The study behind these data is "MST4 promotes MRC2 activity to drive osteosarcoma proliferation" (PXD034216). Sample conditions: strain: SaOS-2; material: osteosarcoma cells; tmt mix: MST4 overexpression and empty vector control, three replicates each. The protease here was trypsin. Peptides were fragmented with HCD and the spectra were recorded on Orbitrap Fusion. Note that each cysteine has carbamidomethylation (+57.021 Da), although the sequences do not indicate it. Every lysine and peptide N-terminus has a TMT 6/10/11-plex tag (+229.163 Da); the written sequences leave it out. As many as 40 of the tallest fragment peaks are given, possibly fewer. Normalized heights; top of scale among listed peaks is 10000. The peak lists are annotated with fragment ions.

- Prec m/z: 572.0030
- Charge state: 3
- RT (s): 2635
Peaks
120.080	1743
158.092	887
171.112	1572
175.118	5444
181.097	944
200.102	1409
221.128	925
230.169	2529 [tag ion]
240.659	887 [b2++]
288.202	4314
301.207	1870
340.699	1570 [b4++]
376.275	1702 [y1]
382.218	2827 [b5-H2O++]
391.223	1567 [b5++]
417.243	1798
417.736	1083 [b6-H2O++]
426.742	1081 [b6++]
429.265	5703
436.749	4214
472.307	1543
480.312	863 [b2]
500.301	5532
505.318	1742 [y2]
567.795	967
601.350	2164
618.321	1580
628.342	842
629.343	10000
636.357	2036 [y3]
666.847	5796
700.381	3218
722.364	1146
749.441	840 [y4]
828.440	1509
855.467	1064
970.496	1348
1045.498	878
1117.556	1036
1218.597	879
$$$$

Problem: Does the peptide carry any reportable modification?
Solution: None to report.

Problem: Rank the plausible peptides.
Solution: IHAETALLMEK (0.99)

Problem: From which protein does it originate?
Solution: Ubiquitin carboxyl-terminal hydrolase 8 (USP8, P40818), residues 465 to 475.

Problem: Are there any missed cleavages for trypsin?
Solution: No, none.

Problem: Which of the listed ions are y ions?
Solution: y1, y2, y3 and y4.